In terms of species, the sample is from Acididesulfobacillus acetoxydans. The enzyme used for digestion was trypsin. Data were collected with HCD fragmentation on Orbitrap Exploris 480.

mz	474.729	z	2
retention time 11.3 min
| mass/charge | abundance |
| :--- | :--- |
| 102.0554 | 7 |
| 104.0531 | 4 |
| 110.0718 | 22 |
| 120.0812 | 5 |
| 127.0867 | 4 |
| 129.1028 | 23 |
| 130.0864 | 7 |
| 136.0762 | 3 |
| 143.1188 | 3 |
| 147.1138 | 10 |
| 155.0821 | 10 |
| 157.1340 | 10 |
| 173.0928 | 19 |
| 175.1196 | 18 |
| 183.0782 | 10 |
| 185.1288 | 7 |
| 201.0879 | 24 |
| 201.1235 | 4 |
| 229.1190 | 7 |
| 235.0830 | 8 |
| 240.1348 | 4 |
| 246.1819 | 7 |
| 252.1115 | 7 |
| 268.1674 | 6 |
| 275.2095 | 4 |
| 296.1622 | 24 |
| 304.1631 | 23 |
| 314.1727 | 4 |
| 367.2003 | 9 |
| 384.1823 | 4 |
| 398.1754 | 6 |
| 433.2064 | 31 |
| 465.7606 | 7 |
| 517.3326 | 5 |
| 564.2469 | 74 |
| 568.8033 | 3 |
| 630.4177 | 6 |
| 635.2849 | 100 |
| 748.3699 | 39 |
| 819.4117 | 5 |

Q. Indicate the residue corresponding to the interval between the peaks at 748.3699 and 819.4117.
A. Observed difference: 71.0418. Matching residue: alanine (A). Residue mass: 71.0371.

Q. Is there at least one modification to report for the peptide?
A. No, nothing to report.

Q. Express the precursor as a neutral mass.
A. It comes to 947.443 Da, via (m/z − 1.00728) × 2.

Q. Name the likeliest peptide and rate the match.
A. EALAMEER (very high)

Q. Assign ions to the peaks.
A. 635.2849 is y5; 564.2469 is y4; 748.3699 is y6; 433.2064 is y3; 296.1622 is b3-18; 201.0879 is b2; 304.1631 is y2; 173.0928 is a2; 175.1196 is y1; 157.1340 is internal AL-28; 183.0782 is b2-18; 367.2003 is b4-18; 185.1288 is internal AL; 102.0554 is a1; 819.4117 is y7; 104.0531 is imm. M; 314.1727 is b3